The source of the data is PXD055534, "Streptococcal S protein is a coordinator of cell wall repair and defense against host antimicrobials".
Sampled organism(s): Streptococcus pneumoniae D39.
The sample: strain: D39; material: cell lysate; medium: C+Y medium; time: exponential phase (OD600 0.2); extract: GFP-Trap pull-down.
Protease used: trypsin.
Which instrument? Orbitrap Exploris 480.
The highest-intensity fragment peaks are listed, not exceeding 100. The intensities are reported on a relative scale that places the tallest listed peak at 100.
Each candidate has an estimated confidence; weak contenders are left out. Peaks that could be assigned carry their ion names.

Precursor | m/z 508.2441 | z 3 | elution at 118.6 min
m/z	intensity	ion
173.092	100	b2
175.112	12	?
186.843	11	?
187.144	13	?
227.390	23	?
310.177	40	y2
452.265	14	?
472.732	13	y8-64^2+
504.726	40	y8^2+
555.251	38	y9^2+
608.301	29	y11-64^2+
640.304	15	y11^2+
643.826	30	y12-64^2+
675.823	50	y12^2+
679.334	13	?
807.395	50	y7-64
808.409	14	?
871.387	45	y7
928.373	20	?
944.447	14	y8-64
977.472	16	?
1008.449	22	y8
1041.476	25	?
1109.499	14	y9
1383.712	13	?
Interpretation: TAAGITHGM[+15.9949]DELYK (confidence 0.90)
Chemical formula: C65H103N17O23S
Theoretical neutral mass: 1521.7133 Da
Precursor error: -1.9 ppm
Intensity explained: 74%
Cleavages seen: 6 of 13
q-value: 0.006
Organism: Aequorea victoria
Measured neutral mass: 1521.710 Da
Cleavage: one end was not made by the enzyme
Residues the ladder does not order: T1-A2, G4-I5, G8-L12, Y13-K14